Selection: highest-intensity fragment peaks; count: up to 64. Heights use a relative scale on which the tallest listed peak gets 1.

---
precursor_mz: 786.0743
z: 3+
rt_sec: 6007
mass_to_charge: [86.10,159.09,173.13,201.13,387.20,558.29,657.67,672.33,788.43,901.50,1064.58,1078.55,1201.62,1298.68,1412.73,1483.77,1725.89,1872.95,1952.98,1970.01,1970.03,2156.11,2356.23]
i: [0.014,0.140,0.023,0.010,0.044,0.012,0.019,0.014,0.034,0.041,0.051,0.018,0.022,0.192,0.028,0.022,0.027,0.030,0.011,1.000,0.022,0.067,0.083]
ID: SLWPFLEANPHYLNSGILER
Posterior probability: 0.99
Modifications: none | Theoretical neutral mass: 2355.2012 Da | Explained intensity: 94% | Backbone bonds with an ion: 11 of 19 | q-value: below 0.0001 | Protein match: Glutamate dehydrogenase (gdhA, A0A5E6MWP0) | Location: 32-51 | Observed mass: 2355.201 Da | Order taken from the database: S1-L2, L6-E7, N14-R20
Interpreted peaks: Imm-L/I (86.10) | Imm-W (159.09) | a2 (173.13) | b2 (201.13) | b3 (387.20) | internal PFLEA (558.29) | internal PFLEAN (672.33) | y7 (788.43) | y8 (901.50) | y9 (1064.58) | y18++ (1078.55) | y10 (1201.62) | y11 (1298.68) | y12 (1412.73) | y13 (1483.77) | y15 (1725.89) | y16 (1872.95) | y17-NH3 (1952.98) | y17 (1970.01) | y18 (2156.11)

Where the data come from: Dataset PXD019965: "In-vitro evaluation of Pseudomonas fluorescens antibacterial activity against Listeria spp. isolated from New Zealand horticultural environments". Source species: Pseudomonas fluorescens. For digestion, trypsin was used. Instrument | TripleTOF 6600.